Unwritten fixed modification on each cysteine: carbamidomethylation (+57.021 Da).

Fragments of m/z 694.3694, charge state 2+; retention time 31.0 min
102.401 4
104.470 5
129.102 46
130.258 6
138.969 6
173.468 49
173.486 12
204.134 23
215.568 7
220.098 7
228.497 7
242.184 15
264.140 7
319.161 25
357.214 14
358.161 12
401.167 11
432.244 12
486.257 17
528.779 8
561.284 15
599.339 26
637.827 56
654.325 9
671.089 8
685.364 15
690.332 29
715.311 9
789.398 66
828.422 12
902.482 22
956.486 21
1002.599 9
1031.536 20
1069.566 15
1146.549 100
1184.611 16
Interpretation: IKDEIVEELN[+0.9840]GK
Chance of being right: 0.99
Mods: deamidation on N10
Elemental formula: C60H102N14O23
Error: +0.0 ppm
Source protein: Dihydroorotate dehydrogenase (quinone), mitochondrial (ura3, B6JXQ5)
Residues: 420-431
Species: Schizosaccharomyces japonicus
Observed mass: 1386.724 Da
Interpreted peaks:
204.134 y2
319.161 y3
432.244 y4
561.284 y5
690.332 y6
789.398 y7
902.482 y8
1031.536 y9
1146.549 y10
637.827 y11++
242.184 b2
357.214 b3
486.257 b4
599.339 b5
956.486 b8
1069.566 b9
1184.611 b10
129.102 y1-H2O
685.364 parent-H2O++
358.161 int. DEI

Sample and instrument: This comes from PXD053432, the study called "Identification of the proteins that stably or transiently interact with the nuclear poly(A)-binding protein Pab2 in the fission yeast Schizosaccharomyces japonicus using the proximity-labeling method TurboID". The material is from Schizosaccharomyces japonicus. Sample conditions: material: vegetative cells; genotype: Pab2-TurboID fusion; treatment: bait: Pab2-TurboID proximity labeling; extract: streptavidin enrichment of biotinylated proteins. Enzymatic digestion was performed using trypsin. Instrument: Orbitrap Fusion (fragmentation by HCD).